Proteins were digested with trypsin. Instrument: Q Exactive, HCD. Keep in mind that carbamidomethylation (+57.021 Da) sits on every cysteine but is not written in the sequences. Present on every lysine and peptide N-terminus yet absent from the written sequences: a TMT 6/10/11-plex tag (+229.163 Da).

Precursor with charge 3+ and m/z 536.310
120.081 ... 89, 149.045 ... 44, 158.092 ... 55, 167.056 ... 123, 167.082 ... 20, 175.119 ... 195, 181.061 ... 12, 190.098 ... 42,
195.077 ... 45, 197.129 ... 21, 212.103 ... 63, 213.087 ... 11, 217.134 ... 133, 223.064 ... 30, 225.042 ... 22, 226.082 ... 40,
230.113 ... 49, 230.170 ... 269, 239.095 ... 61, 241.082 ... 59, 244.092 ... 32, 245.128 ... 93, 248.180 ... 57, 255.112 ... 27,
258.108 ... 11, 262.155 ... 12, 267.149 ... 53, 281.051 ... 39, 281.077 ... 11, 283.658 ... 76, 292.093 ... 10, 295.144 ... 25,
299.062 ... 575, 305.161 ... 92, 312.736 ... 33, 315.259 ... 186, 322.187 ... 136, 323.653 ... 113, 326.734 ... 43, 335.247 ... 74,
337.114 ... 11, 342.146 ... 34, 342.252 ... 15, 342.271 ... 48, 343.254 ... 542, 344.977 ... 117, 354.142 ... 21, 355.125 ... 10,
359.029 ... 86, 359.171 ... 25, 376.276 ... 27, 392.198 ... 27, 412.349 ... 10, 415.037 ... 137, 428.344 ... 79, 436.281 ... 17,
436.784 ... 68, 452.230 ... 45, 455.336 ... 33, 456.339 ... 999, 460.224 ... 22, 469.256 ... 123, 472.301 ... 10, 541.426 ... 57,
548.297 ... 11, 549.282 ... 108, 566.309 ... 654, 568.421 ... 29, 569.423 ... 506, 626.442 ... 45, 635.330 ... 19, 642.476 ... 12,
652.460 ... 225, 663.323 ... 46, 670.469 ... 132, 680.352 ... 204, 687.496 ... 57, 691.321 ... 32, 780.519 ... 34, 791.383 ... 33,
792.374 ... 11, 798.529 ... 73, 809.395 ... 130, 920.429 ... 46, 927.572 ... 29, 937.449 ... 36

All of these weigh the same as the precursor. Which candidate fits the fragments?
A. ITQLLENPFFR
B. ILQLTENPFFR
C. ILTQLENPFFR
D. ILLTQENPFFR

ILLTQENPFFR, listed as D. Series b and y, matched ions: 10 for A, 11 for B, 11 for C and 14 for D.

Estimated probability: 0.99
Fragment assignments:
* 120.081 = F immonium
* 158.092 = y1-NH3
* 175.119 = y1
* 212.103 = internal NP
* 217.134 = internal PF-CO
* 226.082 = internal EN-H2O
* 230.113 = internal TQ
* 230.170 = cleaved tag
* 244.092 = internal EN
* 245.128 = internal PF
* 258.108 = internal QE
* 267.149 = internal FF-CO
* 283.658 = y4^2+
* 295.144 = internal FF
* 305.161 = y2-NH3
* 315.259 = a1
* 322.187 = y2
* 343.254 = b1
* 359.171 = internal NPF
* 392.198 = internal PFF
* 428.344 = a2
* 452.230 = y3-NH3
* 456.339 = b2
* 460.224 = y7-H2O^2+
* 469.256 = y3
* 541.426 = a3
* 548.297 = y4-H2O
* 549.282 = y4-NH3
* 566.309 = y4
* 569.423 = b3
* 642.476 = a4
* 652.460 = b4-H2O
* 663.323 = y5-NH3
* 670.469 = b4
* 680.352 = y5
* 780.519 = b5-H2O
* 791.383 = y6-H2O
* 792.374 = y6-NH3
* 798.529 = b5
* 809.395 = y6
* 920.429 = y7-NH3
* 927.572 = b6
* 937.449 = y7